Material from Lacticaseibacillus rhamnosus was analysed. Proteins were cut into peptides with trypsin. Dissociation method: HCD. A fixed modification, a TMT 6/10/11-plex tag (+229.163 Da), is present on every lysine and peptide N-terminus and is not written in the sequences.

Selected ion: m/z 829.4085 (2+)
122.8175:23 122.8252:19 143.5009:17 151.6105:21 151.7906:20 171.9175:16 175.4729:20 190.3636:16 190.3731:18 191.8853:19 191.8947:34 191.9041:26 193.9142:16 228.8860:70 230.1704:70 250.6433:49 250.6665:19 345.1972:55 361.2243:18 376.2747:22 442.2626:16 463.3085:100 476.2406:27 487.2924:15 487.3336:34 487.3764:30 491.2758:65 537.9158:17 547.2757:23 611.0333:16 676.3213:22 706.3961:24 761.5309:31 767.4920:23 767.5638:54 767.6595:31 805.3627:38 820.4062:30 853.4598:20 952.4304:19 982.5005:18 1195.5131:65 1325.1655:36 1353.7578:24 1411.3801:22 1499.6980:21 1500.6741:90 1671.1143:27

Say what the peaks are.
y1 +K 376.27; y2 +S 463.31; y5 +AGD 706.40; y6 +F 853.46; y7 +E 982.50; b1 +D 345.20; b2 +M 476.24; b3 +A 547.28; b4 +E 676.32; b5 +E 805.36; b6 +F 952.43; b9 +AGD 1195.51; p-18^2+ 820.41; cleaved tag 230.17

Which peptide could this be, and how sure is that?
DMAEEFAGDSK [almost certain, 99%]